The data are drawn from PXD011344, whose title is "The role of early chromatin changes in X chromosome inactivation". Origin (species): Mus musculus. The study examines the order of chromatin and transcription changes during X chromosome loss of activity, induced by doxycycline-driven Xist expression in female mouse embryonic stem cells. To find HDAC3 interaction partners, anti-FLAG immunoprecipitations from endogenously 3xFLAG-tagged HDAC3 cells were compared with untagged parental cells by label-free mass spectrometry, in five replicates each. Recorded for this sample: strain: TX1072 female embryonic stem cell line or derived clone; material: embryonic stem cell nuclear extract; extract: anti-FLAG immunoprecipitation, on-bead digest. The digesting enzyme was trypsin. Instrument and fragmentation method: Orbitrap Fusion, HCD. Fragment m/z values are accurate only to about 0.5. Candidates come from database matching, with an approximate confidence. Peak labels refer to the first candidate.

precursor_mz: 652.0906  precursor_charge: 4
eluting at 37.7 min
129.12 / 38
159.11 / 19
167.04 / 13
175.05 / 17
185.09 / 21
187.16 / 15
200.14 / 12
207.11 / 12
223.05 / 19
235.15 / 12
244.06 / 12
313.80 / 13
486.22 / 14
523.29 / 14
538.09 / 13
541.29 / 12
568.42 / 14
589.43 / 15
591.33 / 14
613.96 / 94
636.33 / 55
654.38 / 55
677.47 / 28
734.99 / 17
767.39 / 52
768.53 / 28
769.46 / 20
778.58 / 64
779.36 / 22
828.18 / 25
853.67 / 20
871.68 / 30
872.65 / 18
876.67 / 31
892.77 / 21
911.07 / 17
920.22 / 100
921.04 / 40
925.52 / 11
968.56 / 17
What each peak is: 968.56: y(9)+, 677.47: y(13)++, 734.99: y(14)++, 778.58: y(15)++, 828.18: y(16)++, 871.68: y(17)++, 920.22: y(18)++, 613.96: y(18)+++, 159.11: b(2)+, 541.29: b(6)+, 654.38: b(7)+, 767.39: b(8)+, 129.12: y(1)-H2O+, 187.16: y(2)-NH3+, 589.43: y(6)-NH3+, 911.07: y(18)-H2O++, 523.29: b(6)-H2O+, 636.33: b(7)-H2O+, 768.53: b(8)+ isotope
Best candidate: SAHSASLIPSVSN[Deamidated]GSLKFQSPPHAGK
Confidence: 90%
Elemental formula: C114H181N33O37; Precursor mass error: +1.4 ppm; Explained intensity: 65%; Cleavages seen: 10 of 25; Order taken from the database: S1-A2, H3-S6, G14-K17, F18-K26